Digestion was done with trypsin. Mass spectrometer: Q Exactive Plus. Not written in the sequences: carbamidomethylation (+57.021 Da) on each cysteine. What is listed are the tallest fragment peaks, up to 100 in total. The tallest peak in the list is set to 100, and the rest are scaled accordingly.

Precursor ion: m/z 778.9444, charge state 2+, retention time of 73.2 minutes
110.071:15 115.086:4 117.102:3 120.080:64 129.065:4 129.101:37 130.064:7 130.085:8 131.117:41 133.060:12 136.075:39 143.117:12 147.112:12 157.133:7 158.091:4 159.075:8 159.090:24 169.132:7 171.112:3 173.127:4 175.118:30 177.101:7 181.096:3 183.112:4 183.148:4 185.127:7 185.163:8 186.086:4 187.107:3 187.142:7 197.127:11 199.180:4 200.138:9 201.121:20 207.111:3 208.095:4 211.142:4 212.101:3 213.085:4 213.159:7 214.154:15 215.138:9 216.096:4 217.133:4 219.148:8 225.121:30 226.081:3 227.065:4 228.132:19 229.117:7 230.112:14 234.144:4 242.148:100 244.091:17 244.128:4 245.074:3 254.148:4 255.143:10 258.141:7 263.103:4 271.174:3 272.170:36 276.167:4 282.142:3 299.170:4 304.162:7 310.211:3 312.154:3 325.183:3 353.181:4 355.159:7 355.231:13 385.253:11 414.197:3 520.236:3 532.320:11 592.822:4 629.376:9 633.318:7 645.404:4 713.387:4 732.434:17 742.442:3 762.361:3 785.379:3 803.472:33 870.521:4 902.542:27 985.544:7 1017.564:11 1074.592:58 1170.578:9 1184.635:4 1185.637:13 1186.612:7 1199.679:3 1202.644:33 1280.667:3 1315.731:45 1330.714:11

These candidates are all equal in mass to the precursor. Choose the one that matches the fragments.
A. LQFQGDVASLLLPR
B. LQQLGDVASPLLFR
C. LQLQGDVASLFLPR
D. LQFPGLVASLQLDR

C, i.e. LQLQGDVASLFLPR.

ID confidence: 0.99
Marked peaks: 175.118 = y1, 272.170 = y2, 385.253 = y3, 532.320 = y4, 645.404 = y5, 732.434 = y6, 803.472 = y7, 902.542 = y8, 1017.564 = y9, 1074.592 = y10, 1202.644 = y11, 1315.731 = y12, 242.148 = b2, 355.231 = b3, 158.091 = y1-NH3, 255.143 = y2-NH3, 1184.635 = y11-H2O, 592.822 = y11-H2O++, 713.387 = y13-H2O++, 225.121 = b2-NH3, 214.154 = a2, 143.117 = int(VA-CO), 159.075 = int(AS), 171.112 = int(VA), 173.127 = int(SL-CO), 183.112 = int(SL-H2O), 183.148 = int(LP-CO), 186.086 = int(QG), 201.121 = int(SL), 211.142 = int(LP), 258.141 = int(VAS), 299.170 = int(LQG), 414.197 = int(LQGD), 120.080 = immonium F